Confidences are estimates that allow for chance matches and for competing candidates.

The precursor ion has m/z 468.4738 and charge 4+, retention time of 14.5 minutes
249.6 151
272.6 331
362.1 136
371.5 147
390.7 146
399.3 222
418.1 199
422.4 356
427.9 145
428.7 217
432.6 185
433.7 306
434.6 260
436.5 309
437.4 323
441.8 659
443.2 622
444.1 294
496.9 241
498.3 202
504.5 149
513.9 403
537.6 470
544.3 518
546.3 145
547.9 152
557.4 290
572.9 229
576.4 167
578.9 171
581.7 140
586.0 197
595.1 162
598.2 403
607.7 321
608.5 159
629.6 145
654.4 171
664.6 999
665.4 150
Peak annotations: 544.3 y5, 654.4 y12²⁺, 607.7 b11²⁺, 664.6 b12²⁺ +N, 513.9 b14³⁺ +PN, 537.6 b15³⁺ +A
Match: HEEAPGHRPTTNPNAS[Formyl]K [0.75]; else HEEAPGHRPTTNPNASK[Formyl] [0.10]
Neutral mass: 1869.866 Da

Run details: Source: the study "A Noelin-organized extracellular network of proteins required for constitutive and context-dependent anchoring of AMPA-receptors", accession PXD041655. The study covers Mus musculus and Rattus norvegicus. Digestion: trypsin. Fragment ions were generated by CID. Fragment masses are of low resolution, good to about 0.5 m/z.